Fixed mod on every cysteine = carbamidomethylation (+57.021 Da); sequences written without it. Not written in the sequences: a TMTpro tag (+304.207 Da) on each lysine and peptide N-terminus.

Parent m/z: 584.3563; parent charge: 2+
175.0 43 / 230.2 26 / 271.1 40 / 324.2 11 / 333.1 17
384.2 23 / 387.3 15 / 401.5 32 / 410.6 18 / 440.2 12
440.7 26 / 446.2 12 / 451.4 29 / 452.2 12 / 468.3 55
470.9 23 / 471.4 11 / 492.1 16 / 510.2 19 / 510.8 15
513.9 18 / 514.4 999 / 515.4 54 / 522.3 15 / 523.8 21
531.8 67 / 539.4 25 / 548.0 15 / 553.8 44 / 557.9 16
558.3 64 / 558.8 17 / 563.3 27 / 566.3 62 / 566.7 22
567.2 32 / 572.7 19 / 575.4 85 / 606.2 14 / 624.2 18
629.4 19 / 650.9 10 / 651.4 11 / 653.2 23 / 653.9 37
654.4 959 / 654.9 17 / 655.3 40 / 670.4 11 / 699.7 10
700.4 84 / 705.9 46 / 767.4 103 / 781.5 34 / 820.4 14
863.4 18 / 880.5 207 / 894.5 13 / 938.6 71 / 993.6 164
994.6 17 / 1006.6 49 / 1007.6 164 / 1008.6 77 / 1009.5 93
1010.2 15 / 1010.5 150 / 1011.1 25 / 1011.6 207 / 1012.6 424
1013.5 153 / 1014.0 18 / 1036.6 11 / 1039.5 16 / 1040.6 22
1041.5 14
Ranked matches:
1) YADILIR 0.99
Modified residues: only the fixed ones
Elemental formula: C48[13C]7H91N11[15N]2O14
Calculated monoisotopic mass: 1166.6984 Da
Mass error: -0.3 ppm
Intensity explained: 52%
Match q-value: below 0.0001
Protein match: DUF4440 domain-containing protein (KY5_5445c, A0A291QG85)
Position in protein: 117-123
Species: Streptomyces formicae
Observed mass: 1166.698 Da
Residues whose order the peaks leave open: none
Marked peaks: y1 (175.0) | y4 (514.4) | y6 (700.4) | b1 (468.3) | b2 (539.4) | b3 (654.4) | b4 (767.4) | b5 (880.5) | b6 (993.6) | y2-NH3 (271.1) | precursor-H2O++ (575.4) | y4 isotope (515.4) | b6 isotope (994.6)

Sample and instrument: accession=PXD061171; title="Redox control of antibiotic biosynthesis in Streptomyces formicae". The specimen is from Streptomyces formicae. Sample details: material: whole-cell biomass; medium: SFM agar; time: 5 days growth. The peptides result from digestion with trypsin. MS/MS on Orbitrap Eclipse, fragmentation by CID. Fragment tolerance: 0.5 m/z.